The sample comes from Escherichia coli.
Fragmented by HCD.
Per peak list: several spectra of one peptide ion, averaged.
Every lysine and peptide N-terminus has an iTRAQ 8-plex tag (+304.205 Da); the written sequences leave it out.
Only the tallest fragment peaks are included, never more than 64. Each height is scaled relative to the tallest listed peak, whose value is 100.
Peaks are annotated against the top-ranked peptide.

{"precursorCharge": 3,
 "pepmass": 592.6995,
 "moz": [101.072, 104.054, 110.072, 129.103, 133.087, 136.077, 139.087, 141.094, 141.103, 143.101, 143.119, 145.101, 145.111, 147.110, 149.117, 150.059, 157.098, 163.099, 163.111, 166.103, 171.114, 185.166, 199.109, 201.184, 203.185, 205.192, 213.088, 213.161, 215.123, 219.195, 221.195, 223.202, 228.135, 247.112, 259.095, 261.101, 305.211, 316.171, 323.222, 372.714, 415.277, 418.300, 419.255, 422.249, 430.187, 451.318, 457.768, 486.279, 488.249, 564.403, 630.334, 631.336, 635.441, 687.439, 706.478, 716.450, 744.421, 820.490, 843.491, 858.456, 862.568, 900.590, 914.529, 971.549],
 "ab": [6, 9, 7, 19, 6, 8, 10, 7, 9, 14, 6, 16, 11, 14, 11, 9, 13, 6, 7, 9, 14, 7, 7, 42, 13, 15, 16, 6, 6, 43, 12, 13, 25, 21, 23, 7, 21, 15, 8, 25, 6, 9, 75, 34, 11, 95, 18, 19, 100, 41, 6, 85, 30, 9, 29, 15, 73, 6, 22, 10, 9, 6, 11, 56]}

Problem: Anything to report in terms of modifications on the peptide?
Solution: No reportable modification.

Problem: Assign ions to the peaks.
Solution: 228.135 = internal VAG | 305.211 = tag ion | 419.255 = b1+ | 451.318 = y1+ | 564.403 = y2+ | 631.336 = b3+ | 635.441 = y3+ | 706.478 = y4+ | 744.421 = b4+ | 843.491 = b5+ | 862.568 = y6+ | 914.529 = b6+ | 971.549 = b7+

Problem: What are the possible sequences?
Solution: NPDIVAGVAALK (firm)

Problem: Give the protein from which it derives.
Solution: Coenzyme A biosynthesis bifunctional protein CoaBC (coaBC, P0ABQ0), residues 307 to 318.

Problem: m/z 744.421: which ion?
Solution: m/z 744.421 is due to b4+, that is, the first 4 residues (NPDI), charge 1+.

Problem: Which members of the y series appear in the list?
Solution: y1, y2, y3, y4 and y6.